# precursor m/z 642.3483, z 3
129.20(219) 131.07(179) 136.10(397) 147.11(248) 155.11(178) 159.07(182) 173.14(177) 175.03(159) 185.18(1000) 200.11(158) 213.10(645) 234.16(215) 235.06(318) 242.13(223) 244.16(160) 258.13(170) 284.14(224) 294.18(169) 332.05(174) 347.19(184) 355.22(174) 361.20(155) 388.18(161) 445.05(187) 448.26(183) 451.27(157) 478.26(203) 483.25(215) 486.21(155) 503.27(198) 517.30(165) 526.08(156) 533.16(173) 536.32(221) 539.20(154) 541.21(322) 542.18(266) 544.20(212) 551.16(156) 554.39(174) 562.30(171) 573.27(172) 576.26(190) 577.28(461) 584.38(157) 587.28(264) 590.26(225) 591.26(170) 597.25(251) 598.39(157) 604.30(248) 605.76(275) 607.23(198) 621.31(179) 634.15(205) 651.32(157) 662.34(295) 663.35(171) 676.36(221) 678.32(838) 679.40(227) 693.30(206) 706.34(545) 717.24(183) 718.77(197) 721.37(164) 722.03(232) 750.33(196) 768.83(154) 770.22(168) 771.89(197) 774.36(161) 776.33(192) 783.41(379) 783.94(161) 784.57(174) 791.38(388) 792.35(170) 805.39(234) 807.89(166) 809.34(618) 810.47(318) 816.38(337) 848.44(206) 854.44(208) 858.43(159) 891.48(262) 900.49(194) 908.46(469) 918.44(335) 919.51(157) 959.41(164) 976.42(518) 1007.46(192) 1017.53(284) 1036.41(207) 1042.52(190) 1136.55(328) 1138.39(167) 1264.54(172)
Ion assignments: 147.11 (y1), 234.16 (y2), 347.19 (y3), 448.26 (y4), 577.28 (y5), 678.32 (y6), 809.34 (y7), 908.46 (y8), 1007.46 (y9), 1136.55 (y10), 771.89 (y13^2+), 807.89 (y14^2+), 213.10 (b2), 918.44 (b8), 1017.53 (b9), 791.38 (y7-H2O), 294.18 (b3-H2O), 900.49 (b8-H2O), 185.18 (a2), 355.22 (a4), 136.10 (imm Y), 679.40 (y6 isotope), 810.47 (y7 isotope), 919.51 (b8 isotope)
Suggested sequence: VIVAYDKEVVMTETLSK
Certainty: confident, 99%
Runners-up: none in contention
Elemental formula: C86H145N19O28S
Precursor error: +0.2 ppm
Explained intensity: 35%
Cleavages seen: 13 of 16
From protein: UPF0182 protein Tery_4385 (Tery_4385, Q10WK0)
Protein positions: 829-845
Taxon: Trichodesmium erythraeum
Neutral mass: 1924.023 Da
Order not shown by the fragments: V1-I2, Y5-K7

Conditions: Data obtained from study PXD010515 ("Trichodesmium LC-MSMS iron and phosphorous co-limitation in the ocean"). The sample material stems from Trichodesmium erythraeum IMS101. Recorded for this sample: strain: IMS101. Protease: trypsin. The instrument used was Orbitrap Fusion. Expect fragment mass errors of up to 0.5 m/z.